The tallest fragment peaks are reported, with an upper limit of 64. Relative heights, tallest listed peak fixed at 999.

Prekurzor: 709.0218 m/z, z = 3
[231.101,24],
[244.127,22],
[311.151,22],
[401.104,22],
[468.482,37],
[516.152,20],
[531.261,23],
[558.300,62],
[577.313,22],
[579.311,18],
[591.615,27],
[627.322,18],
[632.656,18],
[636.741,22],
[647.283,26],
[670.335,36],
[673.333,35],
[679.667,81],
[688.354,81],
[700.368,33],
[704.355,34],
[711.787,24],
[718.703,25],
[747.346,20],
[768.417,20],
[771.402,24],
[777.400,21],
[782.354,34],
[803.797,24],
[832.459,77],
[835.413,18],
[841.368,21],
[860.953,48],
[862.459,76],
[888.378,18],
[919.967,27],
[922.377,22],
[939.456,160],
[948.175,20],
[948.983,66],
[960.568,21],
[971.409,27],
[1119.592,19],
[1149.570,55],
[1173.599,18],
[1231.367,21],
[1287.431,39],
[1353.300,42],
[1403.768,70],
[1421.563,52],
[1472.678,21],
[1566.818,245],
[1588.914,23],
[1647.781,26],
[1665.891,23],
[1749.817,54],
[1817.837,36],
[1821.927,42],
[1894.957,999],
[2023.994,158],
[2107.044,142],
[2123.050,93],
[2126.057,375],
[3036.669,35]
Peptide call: TEGDGVYTLNDKKQW[+15.9949]INK - 35% or other - 65%
What each peak is: 832.46 -> y6; 960.57 -> y7 +K; 1403.77 -> y11; 1566.82 -> y12 +Y; 1665.89 -> y13 +V; 1894.96 -> y16 +GDG; 2023.99 -> y17 +E; 231.10 -> b2 +TE; 244.13 -> y2-NH3; 558.30 -> y4-H2O; 939.46 -> y16-NH3++

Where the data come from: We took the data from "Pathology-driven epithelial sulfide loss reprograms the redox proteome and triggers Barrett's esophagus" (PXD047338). The sample under study is from Homo sapiens. The sample: material: esophageal biopsy. Digestion protease: trypsin. Spectra from timsTOF Pro 2.